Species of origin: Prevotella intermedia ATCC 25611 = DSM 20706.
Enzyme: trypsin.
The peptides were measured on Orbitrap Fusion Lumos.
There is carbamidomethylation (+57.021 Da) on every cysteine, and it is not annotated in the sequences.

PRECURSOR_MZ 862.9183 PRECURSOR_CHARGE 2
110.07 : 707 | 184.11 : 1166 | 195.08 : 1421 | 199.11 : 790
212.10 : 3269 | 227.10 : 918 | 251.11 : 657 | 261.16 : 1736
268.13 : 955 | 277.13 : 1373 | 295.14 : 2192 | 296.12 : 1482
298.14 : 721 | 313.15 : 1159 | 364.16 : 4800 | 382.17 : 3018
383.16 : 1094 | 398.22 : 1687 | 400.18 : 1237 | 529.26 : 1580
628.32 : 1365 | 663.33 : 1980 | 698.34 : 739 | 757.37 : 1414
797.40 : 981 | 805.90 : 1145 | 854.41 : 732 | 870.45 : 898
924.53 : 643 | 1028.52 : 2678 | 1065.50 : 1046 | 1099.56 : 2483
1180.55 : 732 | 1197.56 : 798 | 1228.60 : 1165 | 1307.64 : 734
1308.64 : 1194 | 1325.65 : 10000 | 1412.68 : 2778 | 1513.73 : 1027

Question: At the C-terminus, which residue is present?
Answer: Lysine (K)

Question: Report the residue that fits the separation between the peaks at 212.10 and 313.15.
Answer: The separation is 101.05, consistent with threonine (T) at residue mass 101.05.

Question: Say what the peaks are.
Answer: y2 +NK = 261.16, y3 +H = 398.22, y4 +M = 529.26, y5 +V = 628.32, y6 +E = 757.37, y7 +L = 870.45, y9 +GT = 1028.52, y10 +A = 1099.56, y11 +E = 1228.60, y12 +P = 1325.65, y12²⁺ = 663.33, y13 +S = 1412.68, y14 +T = 1513.73, y15²⁺ +P = 805.90, b2 +NP = 212.10, b3 +T = 313.15, b4 +S = 400.18, y12-H2O = 1307.64, y13-NH3²⁺ = 698.34, b2-NH3 = 195.08, b3-H2O = 295.14, b3-NH3 = 296.12, b4-H2O = 382.17, b4-NH3 = 383.16, a2 = 184.11, prec-NH3²⁺ = 854.41, int PT = 199.11, int PE = 227.10, int PEA = 298.14, Imm-H = 110.07

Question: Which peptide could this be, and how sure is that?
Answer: NPTSPEAGTLEVMHNK, 0.99

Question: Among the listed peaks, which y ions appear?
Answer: y2, y3, y4, y5, y6, y7, y9, y10, y11, y12, y13, y14 and y15.

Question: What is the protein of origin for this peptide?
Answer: Secretion protein (CTM53_06745, A0AAJ3RT95), residues 357 to 372 (not unique: other genes encoding it, 13).

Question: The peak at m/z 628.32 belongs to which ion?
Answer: m/z 628.32 is y5: the last 5 residues (VMHNK), charge 1+.